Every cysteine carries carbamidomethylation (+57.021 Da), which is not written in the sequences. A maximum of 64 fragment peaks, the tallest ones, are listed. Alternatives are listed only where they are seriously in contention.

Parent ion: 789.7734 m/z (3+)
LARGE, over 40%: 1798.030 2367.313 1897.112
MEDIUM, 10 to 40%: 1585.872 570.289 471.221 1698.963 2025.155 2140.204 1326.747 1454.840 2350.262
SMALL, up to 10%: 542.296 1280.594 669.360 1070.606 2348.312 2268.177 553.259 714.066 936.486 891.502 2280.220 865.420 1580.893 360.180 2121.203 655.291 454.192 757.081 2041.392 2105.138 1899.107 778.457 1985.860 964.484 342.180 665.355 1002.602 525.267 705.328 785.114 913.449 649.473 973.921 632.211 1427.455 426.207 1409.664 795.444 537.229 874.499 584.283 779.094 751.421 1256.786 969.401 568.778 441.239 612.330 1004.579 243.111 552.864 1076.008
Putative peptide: VENQVVIMQPNLKPLQFEIK
Confidence: fairly confident
Calculated mass: 2366.3032 Da
Precursor mass error: -2.0 ppm
Explained intensity: 69%
Peak identities:
| m/z | ion |
|---|---|
| 243.111 | internal NQ |
| 342.180 | internal NQV |
| 454.192 | b(4)-NH3 |
| 471.221 | b(4) |
| 542.296 | a(5) |
| 553.259 | b(5)-NH3 |
| 570.289 | b(5) |
| 669.360 | b(6) |
| 874.499 | y(7) |
| 1002.602 | y(8) |
| 1004.579 | y(17)-NH3^2+ |
| 1454.840 | y(12) |
| 1585.872 | y(13) |
| 1698.963 | y(14) |
| 1798.030 | y(15) |
| 1897.112 | y(16) |
| 2025.155 | y(17) |
| 2121.203 | y(18)-H2O |
| 2367.313 | prec |

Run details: The sample under study is from Flavobacterium johnsoniae. Enzyme used for proteolysis: trypsin. The instrument was timsTOF Pro.